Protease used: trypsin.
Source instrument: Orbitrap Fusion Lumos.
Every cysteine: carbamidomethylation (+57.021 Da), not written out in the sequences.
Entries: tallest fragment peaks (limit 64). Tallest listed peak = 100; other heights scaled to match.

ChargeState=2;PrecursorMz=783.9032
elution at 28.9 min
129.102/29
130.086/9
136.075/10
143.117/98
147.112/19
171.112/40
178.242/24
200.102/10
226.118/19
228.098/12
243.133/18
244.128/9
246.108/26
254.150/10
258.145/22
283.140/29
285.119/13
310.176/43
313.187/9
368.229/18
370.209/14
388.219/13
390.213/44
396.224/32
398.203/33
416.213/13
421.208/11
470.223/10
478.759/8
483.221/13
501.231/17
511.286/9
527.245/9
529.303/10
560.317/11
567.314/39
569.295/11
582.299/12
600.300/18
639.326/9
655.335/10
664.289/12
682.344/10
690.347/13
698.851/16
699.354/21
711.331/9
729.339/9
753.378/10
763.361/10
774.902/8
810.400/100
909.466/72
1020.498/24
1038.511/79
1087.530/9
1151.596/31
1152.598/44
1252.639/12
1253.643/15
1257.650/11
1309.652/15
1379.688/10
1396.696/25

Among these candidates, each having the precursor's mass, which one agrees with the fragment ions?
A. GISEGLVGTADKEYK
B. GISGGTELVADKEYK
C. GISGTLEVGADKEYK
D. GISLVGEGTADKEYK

Answer C: GISGTLEVGADKEYK.

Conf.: 99%
Matched peaks:
- y1-H2O, 129.102
- y1-NH3, 130.086
- immonium Y, 136.075
- a2, 143.117
- y1, 147.112
- b2, 171.112
- int SGT-H2O, 228.098
- int LE, 243.133
- int DK, 244.128
- int SGT, 246.108
- b3, 258.145
- y2, 310.176
- a5, 388.219
- b5-H2O, 398.203
- b5, 416.213
- y3-H2O, 421.208
- b6-H2O, 511.286
- b6, 529.303
- y4, 567.314
- y12²⁺, 655.335
- y5, 682.344
- y13²⁺, 698.851
- y13²⁺ 13C, 699.354
- y6, 753.378
- precursor-H2O²⁺, 774.902
- y7, 810.400
- y8, 909.466
- y9-H2O, 1020.498
- y9, 1038.511
- y10, 1151.596
- y10 13C, 1152.598
- y11, 1252.639
- y11 13C, 1253.643
- y12, 1309.652
- y13, 1396.696